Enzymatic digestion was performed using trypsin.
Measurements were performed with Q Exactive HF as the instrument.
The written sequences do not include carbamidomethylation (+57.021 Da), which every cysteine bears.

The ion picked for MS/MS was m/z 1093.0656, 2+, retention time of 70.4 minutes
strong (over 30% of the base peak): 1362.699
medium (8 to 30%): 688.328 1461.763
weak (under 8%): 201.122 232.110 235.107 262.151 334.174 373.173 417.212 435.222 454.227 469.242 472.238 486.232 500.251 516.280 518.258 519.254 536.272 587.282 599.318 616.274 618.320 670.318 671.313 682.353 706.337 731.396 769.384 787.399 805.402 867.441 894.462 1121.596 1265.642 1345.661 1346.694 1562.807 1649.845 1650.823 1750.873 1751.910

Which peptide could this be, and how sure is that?
- SFVTTSTVPGSQVYLVQESR - high, 99%

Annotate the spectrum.
262.151 is y2; 519.254 is y4; 618.320 is y5; 731.396 is y6; 894.462 is y7; 1121.596 is y9; 1265.642 is y11; 1362.699 is y12; 1461.763 is y13; 1562.807 is y14; 1649.845 is y15; 1750.873 is y16; 235.107 is b2; 334.174 is b3; 435.222 is b4; 536.272 is b5; 1345.661 is y12-17; 867.441 is y16-17^2+; 417.212 is b4-18; 518.258 is b5-18; 706.337 is b7-18; 805.402 is b8-18; 201.122 is int VT; 469.242 is int PGSQV

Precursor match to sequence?
The m/z should be 1093.0604 in theory, so the error is +4.8 ppm.